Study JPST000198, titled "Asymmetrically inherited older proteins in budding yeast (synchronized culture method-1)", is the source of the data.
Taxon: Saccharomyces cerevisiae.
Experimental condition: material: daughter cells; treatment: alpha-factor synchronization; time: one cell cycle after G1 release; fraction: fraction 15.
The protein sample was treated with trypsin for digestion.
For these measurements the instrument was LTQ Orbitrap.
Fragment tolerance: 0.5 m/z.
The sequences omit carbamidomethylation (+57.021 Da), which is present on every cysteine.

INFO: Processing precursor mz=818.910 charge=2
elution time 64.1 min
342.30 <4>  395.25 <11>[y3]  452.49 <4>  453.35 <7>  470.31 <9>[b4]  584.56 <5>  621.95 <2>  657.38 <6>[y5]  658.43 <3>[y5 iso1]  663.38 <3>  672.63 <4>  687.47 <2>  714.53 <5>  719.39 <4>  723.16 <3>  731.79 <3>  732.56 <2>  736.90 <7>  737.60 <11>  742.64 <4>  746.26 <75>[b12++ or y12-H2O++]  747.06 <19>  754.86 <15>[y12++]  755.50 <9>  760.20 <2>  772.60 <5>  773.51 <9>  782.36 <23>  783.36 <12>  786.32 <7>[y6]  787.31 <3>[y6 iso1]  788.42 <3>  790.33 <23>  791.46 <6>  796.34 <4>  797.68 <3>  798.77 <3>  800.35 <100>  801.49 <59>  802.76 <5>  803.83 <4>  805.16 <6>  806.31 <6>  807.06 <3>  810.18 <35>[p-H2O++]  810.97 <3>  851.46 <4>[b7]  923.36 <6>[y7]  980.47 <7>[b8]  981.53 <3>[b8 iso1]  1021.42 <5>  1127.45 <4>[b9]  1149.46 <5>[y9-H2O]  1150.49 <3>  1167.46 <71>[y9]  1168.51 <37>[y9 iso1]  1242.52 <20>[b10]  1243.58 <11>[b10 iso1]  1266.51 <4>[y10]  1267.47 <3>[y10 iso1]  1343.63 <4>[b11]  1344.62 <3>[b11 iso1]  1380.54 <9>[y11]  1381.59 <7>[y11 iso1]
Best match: KQNVPFHEFDTFK
Confidence: 99%
Molecular formula: C77H109N19O21
Explained intensity: 48%
Bond coverage: 10 of 12
Protein's organism: Saccharomyces cerevisiae
Order not fixed by the main ion series: P5-F6, F12-K13